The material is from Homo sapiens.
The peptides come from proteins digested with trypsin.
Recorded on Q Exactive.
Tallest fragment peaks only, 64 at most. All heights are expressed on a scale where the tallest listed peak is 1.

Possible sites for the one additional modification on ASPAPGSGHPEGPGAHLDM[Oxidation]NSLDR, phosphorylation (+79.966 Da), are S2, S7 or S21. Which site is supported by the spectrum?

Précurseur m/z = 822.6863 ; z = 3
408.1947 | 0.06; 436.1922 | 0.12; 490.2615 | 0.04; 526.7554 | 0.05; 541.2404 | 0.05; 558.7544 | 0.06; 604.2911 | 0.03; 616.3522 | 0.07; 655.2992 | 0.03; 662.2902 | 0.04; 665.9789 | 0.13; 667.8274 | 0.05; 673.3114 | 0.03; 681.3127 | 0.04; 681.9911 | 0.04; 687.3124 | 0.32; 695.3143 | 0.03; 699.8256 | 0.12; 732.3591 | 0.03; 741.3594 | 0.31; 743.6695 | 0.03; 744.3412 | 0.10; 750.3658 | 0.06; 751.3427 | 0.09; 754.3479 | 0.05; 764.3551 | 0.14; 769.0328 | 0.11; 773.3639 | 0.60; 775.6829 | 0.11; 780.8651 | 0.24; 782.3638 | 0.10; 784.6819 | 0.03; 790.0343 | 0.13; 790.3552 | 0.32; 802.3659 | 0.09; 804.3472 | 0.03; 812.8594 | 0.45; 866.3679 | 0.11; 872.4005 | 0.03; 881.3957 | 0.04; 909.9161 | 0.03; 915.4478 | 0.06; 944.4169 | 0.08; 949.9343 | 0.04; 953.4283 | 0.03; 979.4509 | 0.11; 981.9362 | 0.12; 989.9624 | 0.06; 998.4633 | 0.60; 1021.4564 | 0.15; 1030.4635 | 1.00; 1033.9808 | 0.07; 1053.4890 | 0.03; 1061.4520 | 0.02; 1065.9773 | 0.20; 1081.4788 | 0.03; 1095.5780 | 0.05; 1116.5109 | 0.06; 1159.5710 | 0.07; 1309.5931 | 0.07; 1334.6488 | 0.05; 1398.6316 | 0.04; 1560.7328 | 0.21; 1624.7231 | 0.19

Evidence: y19^2+ at 981.9362, y20^2+ at 1030.4635 and y21^2+ at 1065.9773. Fits S2. Does not fit S7. The ion evidence from y15^2+ at 812.8594, y20^2+ at 1030.4635 and y21^2+ at 1065.9773 matches a modified S2 and not a modification on S21. Localized to S2: AS[Phospho]PAPGSGHPEGPGAHLDM[Oxidation]NSLDR.

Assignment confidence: 99%
Peak assignments:
mz,ion
1030.4635,y20^2+
998.4633,y20-CH4SO^2+
812.8594,y15^2+
1560.7328,y15-CH4SO
1065.9773,y21^2+
1624.7231,y15
1021.4564,y20-H2O^2+
764.3551,y14^2+
790.0343,precursor-H3PO4^3+
981.9362,y19^2+
699.8256,y13^2+
436.1922,PGSGH internal
979.4509,y8
866.3679,y7
744.3412,b9-H3PO4
802.3659,y7-CH4SO
751.3427,y6
944.4169,y18-H2O^2+
1033.9808,y21-CH4SO^2+
915.4478,y8-CH4SO
558.7544,y9^2+
1116.5109,y9
1334.6488,y13-CH4SO
526.7554,y9-CH4SO^2+
667.8274,y13-CH4SO^2+
1398.6316,y13
949.9343,y19-CH4SO^2+
881.3957,y16^2+
490.2615,y4
804.3472,y15-NH3^2+
909.9161,y17^2+
872.4005,y16-H2O^2+
695.3143,b16-H3PO4^2+
953.4283,y18^2+